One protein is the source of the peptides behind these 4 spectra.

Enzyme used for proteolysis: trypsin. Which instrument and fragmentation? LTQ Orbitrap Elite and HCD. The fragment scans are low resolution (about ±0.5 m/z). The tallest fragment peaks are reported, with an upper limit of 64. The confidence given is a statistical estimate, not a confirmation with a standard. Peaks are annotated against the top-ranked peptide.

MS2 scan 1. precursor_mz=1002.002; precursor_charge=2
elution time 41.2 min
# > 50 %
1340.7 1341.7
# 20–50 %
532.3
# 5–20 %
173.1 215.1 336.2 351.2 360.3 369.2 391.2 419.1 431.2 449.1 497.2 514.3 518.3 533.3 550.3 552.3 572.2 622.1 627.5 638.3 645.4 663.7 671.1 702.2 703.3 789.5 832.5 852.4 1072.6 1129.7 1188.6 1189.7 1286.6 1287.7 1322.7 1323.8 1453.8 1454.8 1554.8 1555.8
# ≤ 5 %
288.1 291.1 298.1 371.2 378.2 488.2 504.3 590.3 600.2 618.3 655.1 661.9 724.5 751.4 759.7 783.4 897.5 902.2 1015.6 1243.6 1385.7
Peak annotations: 638.3 [y6]; 751.4 [y7]; 852.4 [y8]; 1015.6 [y9]; 1072.6 [y10]; 1129.7 [y11]; 1243.6 [y12]; 1340.7 [y13]; 671.1 [y13²⁺]; 1453.8 [y14]; 1554.8 [y15]; 173.1 [b2]; 336.2 [b3]; 550.3 [b5]; 1322.7 [y13-H2O]; 1323.8 [y13-NH3]; 431.2 [b4-H2O]; 532.3 [b5-H2O]; 645.4 [b6-H2O]; 1341.7 [y13 13C]; 1454.8 [y14 13C]; 1555.8 [y15 13C]
Possible peptides:
1) TAYLTLPNGGYTLESSTSK 0.99

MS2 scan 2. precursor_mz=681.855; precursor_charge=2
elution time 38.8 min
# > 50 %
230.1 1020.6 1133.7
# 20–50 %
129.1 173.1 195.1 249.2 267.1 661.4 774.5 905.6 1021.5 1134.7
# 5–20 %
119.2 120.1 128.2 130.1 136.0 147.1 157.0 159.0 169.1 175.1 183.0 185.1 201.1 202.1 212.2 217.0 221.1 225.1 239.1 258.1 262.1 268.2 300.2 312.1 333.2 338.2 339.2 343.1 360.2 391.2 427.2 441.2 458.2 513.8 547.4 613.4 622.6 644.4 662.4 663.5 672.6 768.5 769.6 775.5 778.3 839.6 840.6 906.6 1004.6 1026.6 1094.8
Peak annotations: 175.1 [y1]; 262.1 [y2]; 333.2 [y3]; 547.4 [y5]; 661.4 [y6]; 774.5 [y7]; 905.6 [y8]; 1020.6 [y9]; 1133.7 [y10]; 230.1 [b2]; 343.1 [b3]; 458.2 [b4]; 644.4 [y6-NH3]; 212.2 [b2-H2O]; 441.2 [b4-NH3]; 662.4 [y6 13C]; 775.5 [y7 13C]; 906.6 [y8 13C]; 1021.5 [y9 13C]; 1134.7 [y10 13C]
Possible peptides:
1) TQIDMLNTLASR 0.99

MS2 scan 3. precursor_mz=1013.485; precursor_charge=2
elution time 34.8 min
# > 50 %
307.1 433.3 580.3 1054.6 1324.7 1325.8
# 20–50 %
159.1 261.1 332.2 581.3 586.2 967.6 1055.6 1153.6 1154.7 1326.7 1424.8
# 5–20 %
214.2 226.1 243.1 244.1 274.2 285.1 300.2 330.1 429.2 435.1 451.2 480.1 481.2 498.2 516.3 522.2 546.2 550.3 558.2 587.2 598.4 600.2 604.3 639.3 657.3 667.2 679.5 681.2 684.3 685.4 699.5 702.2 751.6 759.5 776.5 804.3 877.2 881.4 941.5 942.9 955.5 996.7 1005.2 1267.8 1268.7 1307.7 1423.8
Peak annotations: 261.1 [y2]; 332.2 [y3]; 433.3 [y4]; 580.3 [y5]; 679.5 [y6]; 967.6 [y9]; 1054.6 [y10]; 1153.6 [y11]; 1324.7 [y13]; 1423.8 [y14]; 877.2 [y18²⁺]; 274.2 [b2]; 759.5 [b8]; 243.1 [y2-H2O]; 776.5 [y7-NH3]; 1307.7 [y13-NH3]; 586.2 [b6-NH3]; 684.3 [b7-H2O]; 685.4 [b7-NH3]; 955.5 [b10-NH3]; 1055.6 [y10 13C]; 1325.8 [y13 13C]
Possible peptides:
1) WSTGGNVGNVSSSNVFTANK 0.99

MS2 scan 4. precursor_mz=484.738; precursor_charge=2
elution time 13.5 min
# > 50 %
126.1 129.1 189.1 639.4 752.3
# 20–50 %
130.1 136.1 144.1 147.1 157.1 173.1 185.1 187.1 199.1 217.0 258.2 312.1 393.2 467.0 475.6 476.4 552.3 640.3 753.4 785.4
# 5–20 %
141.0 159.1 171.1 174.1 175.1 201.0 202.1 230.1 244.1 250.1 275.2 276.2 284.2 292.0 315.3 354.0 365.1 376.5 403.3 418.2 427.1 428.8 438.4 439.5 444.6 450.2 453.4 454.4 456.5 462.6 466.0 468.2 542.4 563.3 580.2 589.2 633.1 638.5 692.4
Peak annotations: 147.1 [y1]; 275.2 [y2]; 552.3 [y4]; 639.4 [y5]; 752.3 [y6]; 217.0 [b2]; 129.1 [y1-H2O]; 199.1 [b2-H2O]; 312.1 [b3-H2O]; 189.1 [a2]; 136.1 [immonium Y]; 640.3 [y5 13C]; 753.4 [y6 13C]
Possible peptides:
1) DTLSNYQK 0.99

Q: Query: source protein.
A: Ig-like, group 2 (Ccel_3406, B8I1Q9, Ruminiclostridium cellulolyticum).

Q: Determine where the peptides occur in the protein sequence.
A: WSTGGNVGNVSSSNVFTANK (522-541), TAYLTLPNGGYTLESSTSK (622-640), TQIDMLNTLASR (772-783), DTLSNYQK (881-888).

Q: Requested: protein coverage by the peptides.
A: They cover 59 of 952 residues (6%).